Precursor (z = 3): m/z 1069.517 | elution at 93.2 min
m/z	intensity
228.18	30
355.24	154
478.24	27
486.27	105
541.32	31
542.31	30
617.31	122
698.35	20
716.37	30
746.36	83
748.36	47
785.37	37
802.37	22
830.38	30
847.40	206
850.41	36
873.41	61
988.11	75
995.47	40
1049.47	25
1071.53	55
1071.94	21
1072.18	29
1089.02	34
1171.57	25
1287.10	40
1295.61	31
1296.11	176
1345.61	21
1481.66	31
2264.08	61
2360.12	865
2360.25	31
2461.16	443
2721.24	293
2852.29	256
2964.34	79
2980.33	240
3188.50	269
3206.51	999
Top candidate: LLQMMETPSPFSVSVFNDEVYWSDTKR
Estimated probability: 0.90
Modified residues: none
Theoretical neutral mass: 3205.5100 Da
Explained intensity: 77%
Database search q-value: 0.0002
Measured neutral mass: 3205.529 Da
Order not shown by the fragments: P8-V13, S14-V20, Y21-R27
Annotation:
y7++ 478.24
y14++ 873.41
y20 2360.12
y21 2461.16
y22++ 1295.61
y23 2721.24
y24 2852.29
y25 2980.33
b3 355.24
b4 486.27
b5 617.31
b6 746.36
b7 847.40
y20-H2O++ 1171.57
y22-NH3++ 1287.10
y25-H2O++ 1481.66
b7-NH3 830.38
b12-NH3 1345.61
parent 3206.51

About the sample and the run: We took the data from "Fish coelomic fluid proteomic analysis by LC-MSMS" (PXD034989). The proteins had been digested by trypsin. Mass spectrometer used: timsTOF Pro.